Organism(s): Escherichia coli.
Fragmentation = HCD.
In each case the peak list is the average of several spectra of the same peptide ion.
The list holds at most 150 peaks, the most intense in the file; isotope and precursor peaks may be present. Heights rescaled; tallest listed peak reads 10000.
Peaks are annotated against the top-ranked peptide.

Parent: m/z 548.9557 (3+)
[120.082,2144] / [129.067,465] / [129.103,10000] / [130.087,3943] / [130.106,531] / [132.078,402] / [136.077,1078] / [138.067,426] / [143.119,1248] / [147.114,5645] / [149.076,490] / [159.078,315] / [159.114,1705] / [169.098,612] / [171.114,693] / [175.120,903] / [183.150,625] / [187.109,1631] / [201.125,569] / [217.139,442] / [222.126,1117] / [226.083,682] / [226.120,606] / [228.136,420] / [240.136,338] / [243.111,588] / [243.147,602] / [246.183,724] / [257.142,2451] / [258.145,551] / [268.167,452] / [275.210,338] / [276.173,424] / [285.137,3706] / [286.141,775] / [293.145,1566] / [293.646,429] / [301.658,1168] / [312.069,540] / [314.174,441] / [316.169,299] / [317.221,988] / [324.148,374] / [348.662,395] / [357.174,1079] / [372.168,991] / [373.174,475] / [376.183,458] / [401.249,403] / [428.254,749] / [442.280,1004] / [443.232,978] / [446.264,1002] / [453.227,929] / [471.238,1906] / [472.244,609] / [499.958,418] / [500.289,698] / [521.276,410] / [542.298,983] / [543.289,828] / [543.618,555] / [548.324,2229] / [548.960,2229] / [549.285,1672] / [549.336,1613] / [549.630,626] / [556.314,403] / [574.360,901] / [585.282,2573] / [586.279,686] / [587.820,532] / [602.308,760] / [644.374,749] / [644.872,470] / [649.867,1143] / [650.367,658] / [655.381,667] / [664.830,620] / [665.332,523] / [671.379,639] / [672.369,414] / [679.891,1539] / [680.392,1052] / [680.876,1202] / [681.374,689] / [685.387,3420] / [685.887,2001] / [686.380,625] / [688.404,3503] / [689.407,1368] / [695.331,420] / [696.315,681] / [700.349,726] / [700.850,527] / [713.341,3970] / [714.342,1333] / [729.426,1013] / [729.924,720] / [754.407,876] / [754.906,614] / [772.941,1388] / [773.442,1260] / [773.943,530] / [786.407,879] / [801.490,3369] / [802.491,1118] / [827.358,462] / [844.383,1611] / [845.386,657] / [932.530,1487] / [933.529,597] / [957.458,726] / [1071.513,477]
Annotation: F immonium 120.082 | y1-H2O 129.103 | y1-NH3 130.087 | y1-H2O isotope 130.106 | internal AV-CO 143.119 | y1 147.114 | y3++ 159.114 | internal SV-H2O 169.098 | internal AV 171.114 | internal SV 187.109 | internal IN 228.136 | internal KE-H2O 240.136 | internal NQ 243.111 | internal NK 243.147 | y2 246.183 | a2 257.142 | internal KE 258.145 | b2 285.137 | b2 isotope 286.141 | b5++ 293.145 | b5++ isotope 293.646 | y3 317.221 | b6-NH3++ 348.662 | b6++ 357.174 | b3 372.168 | b3 isotope 373.174 | y7++ 401.249 | y4-H2O 428.254 | internal NKEA 443.232 | y4 446.264 | b4-H2O 453.227 | b4 471.238 | b4 isotope 472.244 | p-NH3+++ 543.289 | p-NH3+++ isotope 543.618 | p+++ 548.960 | p+++ isotope 549.285 | y5 574.360 | b5 585.282 | b5 isotope 586.279 | y10++ 587.820 | b11++ 664.830 | b11++ isotope 665.332 | y6-NH3 671.379 | y12++ 680.876 | y12++ isotope 681.374 | y6 688.404 | y6 isotope 689.407 | b6-H2O 695.331 | b6-NH3 696.315 | b12++ 700.349 | b12++ isotope 700.850 | b6 713.341 | b6 isotope 714.342 | y13++ 754.407 | y13++ isotope 754.906 | y7 801.490 | y7 isotope 802.491 | b7-NH3 827.358 | b7 844.383 | b7 isotope 845.386 | y8 932.530 | y8 isotope 933.529 | b9 1071.513
Sequences that fit: {"HFSVNQMINKEAVK": "99%"}
Chemical formula: C72H117N21O21S | Intensity explained: 68% | Bonds covered: 13 of 13 | Source protein: Tyrosine--tRNA ligase (tyrS, P0AGJ9) | Location: 145-158 | Protein's organism: Escherichia coli